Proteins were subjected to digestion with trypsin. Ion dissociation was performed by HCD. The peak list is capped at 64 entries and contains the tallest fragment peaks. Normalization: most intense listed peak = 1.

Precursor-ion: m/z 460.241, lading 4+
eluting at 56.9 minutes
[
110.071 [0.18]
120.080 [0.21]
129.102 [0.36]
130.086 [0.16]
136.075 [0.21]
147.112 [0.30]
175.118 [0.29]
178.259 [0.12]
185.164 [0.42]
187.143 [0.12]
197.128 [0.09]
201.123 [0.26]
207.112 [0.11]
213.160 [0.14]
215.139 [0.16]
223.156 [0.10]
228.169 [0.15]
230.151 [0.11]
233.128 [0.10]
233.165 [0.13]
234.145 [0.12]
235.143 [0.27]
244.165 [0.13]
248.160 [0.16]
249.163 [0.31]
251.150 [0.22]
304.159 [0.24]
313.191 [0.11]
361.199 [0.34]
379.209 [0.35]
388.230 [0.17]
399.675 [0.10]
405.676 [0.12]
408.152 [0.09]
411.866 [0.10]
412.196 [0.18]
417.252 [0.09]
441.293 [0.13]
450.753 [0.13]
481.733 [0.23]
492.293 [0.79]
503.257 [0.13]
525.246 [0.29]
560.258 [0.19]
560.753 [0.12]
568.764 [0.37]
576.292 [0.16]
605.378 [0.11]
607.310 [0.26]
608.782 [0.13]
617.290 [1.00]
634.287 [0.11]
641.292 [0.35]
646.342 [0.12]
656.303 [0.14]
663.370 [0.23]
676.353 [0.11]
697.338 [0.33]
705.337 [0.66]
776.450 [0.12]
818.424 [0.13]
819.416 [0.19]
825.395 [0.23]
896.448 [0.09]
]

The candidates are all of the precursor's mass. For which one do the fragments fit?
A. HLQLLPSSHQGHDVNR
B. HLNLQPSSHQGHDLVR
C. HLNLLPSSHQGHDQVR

Final answer: A, HLQLLPSSHQGHDVNR. Matched ions (b and y): 14 for A, 2 for B and 3 for C.

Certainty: 0.99
Fragment matches: 175.118 [y1] | 388.230 [y3] | 503.257 [y4] | 697.338 [y6] | 825.395 [y7] | 481.733 [y8++] | 525.246 [y9++] | 568.764 [y10++] | 617.290 [y11++] | 411.866 [y11+++] | 251.150 [b2] | 379.209 [b3] | 492.293 [b4] | 605.378 [b5] | 608.782 [y11-NH3++] | 361.199 [b3-H2O] | 223.156 [a2] | 110.071 [imm(H)]